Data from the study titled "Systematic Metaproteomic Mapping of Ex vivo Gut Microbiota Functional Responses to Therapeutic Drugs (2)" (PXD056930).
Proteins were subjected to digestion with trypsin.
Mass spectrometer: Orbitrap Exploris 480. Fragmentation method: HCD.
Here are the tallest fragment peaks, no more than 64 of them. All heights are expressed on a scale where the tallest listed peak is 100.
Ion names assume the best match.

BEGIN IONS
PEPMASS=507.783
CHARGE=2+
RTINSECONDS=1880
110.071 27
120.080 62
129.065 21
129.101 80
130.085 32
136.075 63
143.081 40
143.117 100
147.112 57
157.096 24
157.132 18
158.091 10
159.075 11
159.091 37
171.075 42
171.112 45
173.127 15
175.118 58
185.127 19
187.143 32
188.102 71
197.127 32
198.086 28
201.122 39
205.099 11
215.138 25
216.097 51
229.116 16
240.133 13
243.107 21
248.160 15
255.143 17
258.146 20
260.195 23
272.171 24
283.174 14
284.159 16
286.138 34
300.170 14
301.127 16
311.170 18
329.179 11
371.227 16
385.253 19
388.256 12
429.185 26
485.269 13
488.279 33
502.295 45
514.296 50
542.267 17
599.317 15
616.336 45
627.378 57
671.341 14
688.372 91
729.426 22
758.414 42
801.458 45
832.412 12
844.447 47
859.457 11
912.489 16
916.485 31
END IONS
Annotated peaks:
- 175.12: y1 +R
- 488.28: y4 +AIE
- 616.34: y5 +Q
- 729.43: y6 +I
- 844.45: y7 +D
- 171.11: b2 +GL
- 286.14: b3 +D
- 158.09: y1-NH3
- 599.32: y5-NH3
- 143.12: a2
- 258.15: a3
Likeliest peptide: GLDIQAIER (very strong, 99%)
Elemental formula: C43H75N13O15; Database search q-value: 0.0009